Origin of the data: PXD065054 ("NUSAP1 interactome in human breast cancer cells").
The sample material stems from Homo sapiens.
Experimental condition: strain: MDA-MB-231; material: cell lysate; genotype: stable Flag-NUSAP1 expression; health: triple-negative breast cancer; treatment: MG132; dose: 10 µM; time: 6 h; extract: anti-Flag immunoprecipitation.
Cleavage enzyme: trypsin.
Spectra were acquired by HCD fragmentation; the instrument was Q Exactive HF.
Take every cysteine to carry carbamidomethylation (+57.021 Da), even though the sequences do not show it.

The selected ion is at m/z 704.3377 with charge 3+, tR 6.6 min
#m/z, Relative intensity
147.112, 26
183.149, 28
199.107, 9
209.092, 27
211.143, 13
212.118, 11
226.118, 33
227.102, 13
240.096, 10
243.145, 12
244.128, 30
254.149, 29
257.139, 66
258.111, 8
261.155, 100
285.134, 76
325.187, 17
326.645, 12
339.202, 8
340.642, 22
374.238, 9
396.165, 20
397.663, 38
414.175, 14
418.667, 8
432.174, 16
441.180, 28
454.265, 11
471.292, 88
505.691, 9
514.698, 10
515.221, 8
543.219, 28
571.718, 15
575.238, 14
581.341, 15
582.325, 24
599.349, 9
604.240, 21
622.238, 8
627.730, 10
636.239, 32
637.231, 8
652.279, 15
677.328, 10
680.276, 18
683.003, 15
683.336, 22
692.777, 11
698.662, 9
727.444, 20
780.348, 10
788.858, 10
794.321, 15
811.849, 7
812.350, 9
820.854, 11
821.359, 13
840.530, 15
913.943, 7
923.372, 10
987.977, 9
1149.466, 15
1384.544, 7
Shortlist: {"HFEEHNSM[Oxidation]NELKQPINK": "99%"}
Mods: oxidation on M8 | Monoisotopic mass: 2109.9902 Da | Explained intensity: 80% | Bonds covered: 15 of 16 | Order taken from the database: H1-F2
Peaks accounted for: y1 (147.112); internal PI-CO (183.149); internal PI (211.143); internal QP (226.118); y2-H2O (243.145); y2-NH3 (244.128); a2 (257.139); y2 (261.155); b2 (285.134); internal PIN (325.187); internal QPI (339.202); b5 2+ (340.642); y3 (374.238); b3-H2O (396.165); b6 2+ (397.663); b3 (414.175); b7-H2O 2+ (432.174); b7 2+ (441.180); y4-NH3 (454.265); y4 (471.292); b8-H2O 2+ (505.691); b8 2+ (514.698); a4 (515.221); b4 (543.219); b9 2+ (571.718); y5-NH3 (582.325); y5 (599.349); b10-NH3 2+ (627.730); b10 2+ (636.239); a5 (652.279); b5 (680.276); p-CH4SO 3+ (683.003); p-CH4SO 3+ M+1 (683.336); b11 2+ (692.777); p-NH3 3+ (698.662); y6 (727.444); b6 (794.321); b13-H2O 2+ (811.849); b13-NH3 2+ (812.350); b13 2+ (820.854); b13 2+ M+1 (821.359); y7 (840.530); y15 2+ (913.943); b11 (1384.544)